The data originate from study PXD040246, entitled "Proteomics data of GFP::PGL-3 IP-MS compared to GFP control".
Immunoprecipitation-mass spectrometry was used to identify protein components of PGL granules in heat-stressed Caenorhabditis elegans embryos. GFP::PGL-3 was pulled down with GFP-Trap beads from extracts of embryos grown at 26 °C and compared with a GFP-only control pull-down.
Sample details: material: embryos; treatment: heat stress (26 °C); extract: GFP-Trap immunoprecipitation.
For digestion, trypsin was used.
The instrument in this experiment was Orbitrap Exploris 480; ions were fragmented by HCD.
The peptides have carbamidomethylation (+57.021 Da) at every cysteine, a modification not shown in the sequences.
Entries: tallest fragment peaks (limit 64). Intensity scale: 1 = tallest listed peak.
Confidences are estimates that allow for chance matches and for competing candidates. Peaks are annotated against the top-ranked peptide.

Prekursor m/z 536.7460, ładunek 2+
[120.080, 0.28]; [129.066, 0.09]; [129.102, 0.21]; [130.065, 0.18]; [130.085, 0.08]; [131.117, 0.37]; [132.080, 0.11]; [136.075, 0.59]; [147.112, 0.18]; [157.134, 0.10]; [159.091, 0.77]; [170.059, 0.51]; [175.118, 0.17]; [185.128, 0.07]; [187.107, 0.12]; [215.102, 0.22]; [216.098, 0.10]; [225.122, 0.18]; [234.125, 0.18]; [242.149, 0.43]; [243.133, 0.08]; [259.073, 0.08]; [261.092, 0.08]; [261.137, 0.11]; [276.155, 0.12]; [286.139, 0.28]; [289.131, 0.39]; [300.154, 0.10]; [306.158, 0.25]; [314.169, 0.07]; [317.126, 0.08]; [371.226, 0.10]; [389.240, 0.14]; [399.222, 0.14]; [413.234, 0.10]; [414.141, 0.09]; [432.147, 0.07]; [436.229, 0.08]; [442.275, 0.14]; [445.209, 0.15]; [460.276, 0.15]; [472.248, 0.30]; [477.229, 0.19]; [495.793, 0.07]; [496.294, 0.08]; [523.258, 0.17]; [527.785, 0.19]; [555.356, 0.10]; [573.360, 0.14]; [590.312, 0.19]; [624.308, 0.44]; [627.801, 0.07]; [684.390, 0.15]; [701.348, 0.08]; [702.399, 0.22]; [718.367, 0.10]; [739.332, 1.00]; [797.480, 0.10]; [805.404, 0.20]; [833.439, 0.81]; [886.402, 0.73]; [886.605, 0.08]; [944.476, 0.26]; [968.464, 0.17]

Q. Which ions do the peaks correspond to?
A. {"175.118": "y1", "436.229": "y3", "523.258": "y4", "624.308": "y5", "739.332": "y6", "886.402": "y7", "306.158": "a2", "120.080": "imm(F)", "159.091": "imm(W)"}

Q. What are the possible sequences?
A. WFDTSNFR
ID confidence: high, 99%
Lower-ranked matches: -

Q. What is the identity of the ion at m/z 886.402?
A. The ion y7 accounts for m/z 886.402: the last 7 residues (FDTSNFR), charge 1+.

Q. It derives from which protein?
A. Ribonuclease H (CELE_Y6D1A.1, Q9U1S8), residues 48 to 55.

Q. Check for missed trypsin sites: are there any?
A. No site was missed.

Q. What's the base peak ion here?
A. The peak at m/z 739.332 belongs to y6, i.e. the last 6 residues (DTSNFR), charge 1+.